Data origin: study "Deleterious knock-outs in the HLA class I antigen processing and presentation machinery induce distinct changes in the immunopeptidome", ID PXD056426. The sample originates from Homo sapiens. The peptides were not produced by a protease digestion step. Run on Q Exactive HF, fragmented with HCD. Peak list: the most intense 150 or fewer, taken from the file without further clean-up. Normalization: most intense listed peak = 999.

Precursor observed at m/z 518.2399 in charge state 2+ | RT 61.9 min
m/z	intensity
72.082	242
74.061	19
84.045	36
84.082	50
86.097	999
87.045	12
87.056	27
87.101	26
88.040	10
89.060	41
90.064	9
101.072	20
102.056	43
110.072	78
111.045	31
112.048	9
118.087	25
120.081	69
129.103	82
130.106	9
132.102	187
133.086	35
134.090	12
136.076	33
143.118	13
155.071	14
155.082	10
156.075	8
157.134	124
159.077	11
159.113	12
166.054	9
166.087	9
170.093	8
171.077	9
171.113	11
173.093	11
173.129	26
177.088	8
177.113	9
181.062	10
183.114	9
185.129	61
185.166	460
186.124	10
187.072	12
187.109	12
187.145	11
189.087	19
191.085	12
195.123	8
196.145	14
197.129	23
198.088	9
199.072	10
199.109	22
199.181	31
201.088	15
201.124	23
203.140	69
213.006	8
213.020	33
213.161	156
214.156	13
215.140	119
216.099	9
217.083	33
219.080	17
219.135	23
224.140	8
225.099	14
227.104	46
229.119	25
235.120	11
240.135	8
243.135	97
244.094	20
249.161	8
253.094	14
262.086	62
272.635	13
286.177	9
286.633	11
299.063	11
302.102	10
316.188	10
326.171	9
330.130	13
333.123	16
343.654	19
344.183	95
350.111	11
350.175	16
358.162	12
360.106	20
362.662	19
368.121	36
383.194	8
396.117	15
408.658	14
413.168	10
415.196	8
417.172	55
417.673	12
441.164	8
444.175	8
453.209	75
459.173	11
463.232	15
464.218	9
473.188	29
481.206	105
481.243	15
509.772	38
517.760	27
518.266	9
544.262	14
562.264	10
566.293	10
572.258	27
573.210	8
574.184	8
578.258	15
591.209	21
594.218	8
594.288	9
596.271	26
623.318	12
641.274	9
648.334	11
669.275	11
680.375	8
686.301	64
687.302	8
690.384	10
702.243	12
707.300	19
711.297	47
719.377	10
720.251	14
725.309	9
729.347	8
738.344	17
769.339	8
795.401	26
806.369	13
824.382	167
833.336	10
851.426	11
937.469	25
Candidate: IEDDVNM(+15.99)AI, probability 99%
Share of listed intensity explained: 41%
Source protein: DNA replication licensing factor MCM2 (MCM2, P49736)
Assigned peaks: 86.097 imm. L/I, 72.082 imm. V, 132.102 y1, 215.140 a2, 243.135 b2, 203.140 y2, 686.301 b6, 185.129 y2-H2O, 102.056 imm. E, 84.045 imm. E-H2O, 473.188 b4, 572.258 b5, 87.056 imm. N, 87.101 imm. L/I 13C, 360.106 int(EDD), 333.123 int(NM(+15.99)A), 350.175 y3, 544.262 a5, 330.130 int(DDV), 358.162 b3, 669.275 b6-NH3, 459.173 int(EDDV), 833.336 b7, 88.040 imm. D, 464.218 y4, 286.177 y3-CH4SO, 687.302 b6 13C, 729.347 y7-CH4SO, 769.339 b7-CH4SO, 444.175 int(DDVN)
Probable co-eluting peptide: VIIDDHPEV/2 at m/z 518.77, with 118.087 y1, 213.161 b2, 344.183 y3, 481.243 y4, 596.271 y5, 711.297 y6, 824.382 y7, 937.469 y8